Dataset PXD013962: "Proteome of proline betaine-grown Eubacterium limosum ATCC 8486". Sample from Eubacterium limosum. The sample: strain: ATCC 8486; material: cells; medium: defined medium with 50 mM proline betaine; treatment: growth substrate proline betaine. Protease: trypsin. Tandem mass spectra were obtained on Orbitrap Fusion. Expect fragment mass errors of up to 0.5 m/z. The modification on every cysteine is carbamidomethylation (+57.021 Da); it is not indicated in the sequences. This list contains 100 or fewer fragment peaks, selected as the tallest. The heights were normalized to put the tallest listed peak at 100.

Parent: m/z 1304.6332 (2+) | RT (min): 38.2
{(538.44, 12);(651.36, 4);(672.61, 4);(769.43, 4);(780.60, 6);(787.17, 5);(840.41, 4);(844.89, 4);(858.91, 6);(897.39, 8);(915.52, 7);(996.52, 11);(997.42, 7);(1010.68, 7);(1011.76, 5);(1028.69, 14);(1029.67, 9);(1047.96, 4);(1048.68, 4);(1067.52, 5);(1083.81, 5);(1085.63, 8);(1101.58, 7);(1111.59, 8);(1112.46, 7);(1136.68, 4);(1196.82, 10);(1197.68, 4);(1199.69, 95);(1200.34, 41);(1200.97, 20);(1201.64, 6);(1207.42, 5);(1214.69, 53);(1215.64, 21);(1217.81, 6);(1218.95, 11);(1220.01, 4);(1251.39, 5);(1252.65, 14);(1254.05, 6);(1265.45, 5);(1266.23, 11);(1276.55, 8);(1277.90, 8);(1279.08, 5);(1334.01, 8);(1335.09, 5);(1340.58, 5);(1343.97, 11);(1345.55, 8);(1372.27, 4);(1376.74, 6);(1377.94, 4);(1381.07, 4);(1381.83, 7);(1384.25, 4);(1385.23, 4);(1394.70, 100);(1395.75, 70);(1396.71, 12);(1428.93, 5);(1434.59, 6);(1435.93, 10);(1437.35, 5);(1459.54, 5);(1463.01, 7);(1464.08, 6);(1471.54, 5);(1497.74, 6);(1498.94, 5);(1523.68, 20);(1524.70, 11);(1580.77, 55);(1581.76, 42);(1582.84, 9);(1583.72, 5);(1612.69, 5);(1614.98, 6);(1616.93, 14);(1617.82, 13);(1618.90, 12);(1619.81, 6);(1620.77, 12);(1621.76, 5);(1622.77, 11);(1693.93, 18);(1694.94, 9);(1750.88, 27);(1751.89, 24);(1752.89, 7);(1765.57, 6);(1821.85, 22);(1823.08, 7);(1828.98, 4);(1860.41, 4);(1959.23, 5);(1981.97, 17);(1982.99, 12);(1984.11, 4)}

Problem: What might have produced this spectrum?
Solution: LSELALCAGLGEPWDSEEILSYR, 99%

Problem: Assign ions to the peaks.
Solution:
ion	m/z
y4	538.44
y5	651.36
y6	780.60
y8	996.52
y9	1111.59
y11	1394.70
y12	1523.68
y13	1580.77
y14	1693.93
y15	1750.88
y16	1821.85
y17	1981.97
b9	915.52
b10	1028.69
b11	1085.63
b12	1214.69
b14	1497.74
b15	1612.69
b17	1828.98
y11-18	1376.74
b7-18	769.43
b8-18	840.41
b10-18	1010.68
b11-18	1067.52
y8 isotope	997.42
b10-18 isotope	1011.76
b10 isotope	1029.67
y9 isotope	1112.46
b12 isotope	1215.64
y11 isotope	1395.75
y12 isotope	1524.70
y13 isotope	1581.76
y14 isotope	1694.94
y15 isotope	1751.89
y17 isotope	1982.99

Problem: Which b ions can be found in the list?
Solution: b9, b10, b11, b12, b14, b15 and b17.

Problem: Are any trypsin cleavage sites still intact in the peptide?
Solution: None were missed.

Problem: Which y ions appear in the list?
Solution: y4, y5, y6, y8, y9, y11, y12, y13, y14, y15, y16 and y17.

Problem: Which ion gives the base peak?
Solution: Peak at m/z 1394.70, assigned y11: the last 11 residues (PWDSEEILSYR), charge 1+.